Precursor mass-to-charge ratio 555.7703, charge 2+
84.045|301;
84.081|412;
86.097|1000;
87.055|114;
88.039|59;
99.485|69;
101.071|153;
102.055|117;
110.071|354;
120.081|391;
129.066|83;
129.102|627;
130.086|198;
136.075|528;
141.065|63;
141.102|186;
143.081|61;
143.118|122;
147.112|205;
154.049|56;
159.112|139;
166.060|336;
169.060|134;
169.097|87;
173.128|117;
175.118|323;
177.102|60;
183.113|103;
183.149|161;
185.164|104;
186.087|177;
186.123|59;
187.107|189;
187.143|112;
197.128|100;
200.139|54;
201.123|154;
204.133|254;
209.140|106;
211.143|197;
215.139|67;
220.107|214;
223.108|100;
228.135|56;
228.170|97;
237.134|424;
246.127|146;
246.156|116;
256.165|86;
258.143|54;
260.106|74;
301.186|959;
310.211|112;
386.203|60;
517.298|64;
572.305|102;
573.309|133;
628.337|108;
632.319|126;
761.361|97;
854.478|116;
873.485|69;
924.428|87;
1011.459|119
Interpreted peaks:
  84.05 imm. E-H2O
  84.08 imm. K-NH3
  86.10 imm. L/I
  88.04 imm. D
  101.07 imm. Q
  102.06 imm. E
  129.10 y1-H2O
  130.09 y1-NH3
  136.08 imm. Y
  147.11 y1
  159.11 a2
  169.10 b2-H2O
  187.11 b2
  258.14 y2-H2O
  386.20 y3-H2O
  517.30 y4
  632.32 y5
  761.36 y6
  924.43 y7
  1011.46 y8
Peptide candidates:
1) VSYEDLQEK: very high
PTMs: none
Elemental formula: C48H75N11O19
Precursor mass error: +1.8 ppm
Cleavages seen: 6 of 8
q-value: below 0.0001
Source protein: Uncharacterized protein (PTTT1_LOCUS54434, A0A8J9U0G6)
Residues: 2-10
Neutral mass: 1109.526 Da

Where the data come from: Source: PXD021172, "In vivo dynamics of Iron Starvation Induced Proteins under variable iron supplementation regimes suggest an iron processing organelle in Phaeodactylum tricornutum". Sample from Phaeodactylum tricornutum. Recorded for this sample: material: cells. Proteins were digested with trypsin. Instrument used: Q Exactive Plus.